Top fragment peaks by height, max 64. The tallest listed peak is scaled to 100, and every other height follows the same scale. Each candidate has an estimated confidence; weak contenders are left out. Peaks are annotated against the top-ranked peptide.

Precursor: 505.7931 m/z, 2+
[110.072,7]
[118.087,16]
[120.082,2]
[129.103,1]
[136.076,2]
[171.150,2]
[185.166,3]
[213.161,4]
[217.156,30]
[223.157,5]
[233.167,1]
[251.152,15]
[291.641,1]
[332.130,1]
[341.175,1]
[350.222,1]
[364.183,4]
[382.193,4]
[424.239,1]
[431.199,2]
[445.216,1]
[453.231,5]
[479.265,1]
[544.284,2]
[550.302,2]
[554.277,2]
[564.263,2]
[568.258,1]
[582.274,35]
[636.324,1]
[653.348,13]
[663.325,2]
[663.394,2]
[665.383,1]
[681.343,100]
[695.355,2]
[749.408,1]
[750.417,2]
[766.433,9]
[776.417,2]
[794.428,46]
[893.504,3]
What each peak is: 118.087 -> y1 +V | 217.156 -> y2 +V | 251.152 -> b2 +HL | 382.193 -> b3 +M | 453.231 -> b4 +A | 582.274 -> b5 +E | 291.641 -> b5(2+) | 681.343 -> b6 +V | 341.175 -> b6(2+) | 794.428 -> b7 +I | 893.504 -> b8 +V | 364.183 -> b3-18 | 564.263 -> b5-18 | 776.417 -> b7-18 | 223.157 -> a2 | 554.277 -> a5 | 653.348 -> a6 | 766.433 -> a7 | 185.166 -> internal VI-28 | 213.161 -> internal VI | 332.130 -> internal MAE | 431.199 -> internal MAEV | 445.216 -> internal LMAE | 110.072 -> imm(H)
Candidate peptides:
* HLMAEVIVV (99%)
Mods: none | Molecular formula: C46H79N11O12S | Theoretical neutral mass: 1009.5630 Da | Bonds covered: 7 of 8 | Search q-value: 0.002 | From protein: Polyunsaturated fatty acid lipoxygenase ALOX15 (ALOX15, P16050) | Residues the ladder does not order: H1-L2

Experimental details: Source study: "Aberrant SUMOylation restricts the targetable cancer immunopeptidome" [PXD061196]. The sample analysed here came from Homo sapiens. The study asks how aberrant SUMOylation shapes the HLA class-I immunopeptidome of lymphoma and other cancer cells. A panel of lymphoma cell lines was profiled by HLA-I ligandomics, and selected lines were treated with the SUMOylation inhibitor subasumstat (TAK-981), IFN-gamma or both. This deposit holds a single HLA class-I ligand run from one untreated panel cell line. The sample: strain: Karpas-1106P; material: cells (cell line); health: primary mediastinal large B-cell lymphoma; extract: HLA class-I bound peptides (W6/32 immunopurification). Enzyme field: none; sample not digested. The spectra come from Q Exactive, and fragmentation was by HCD.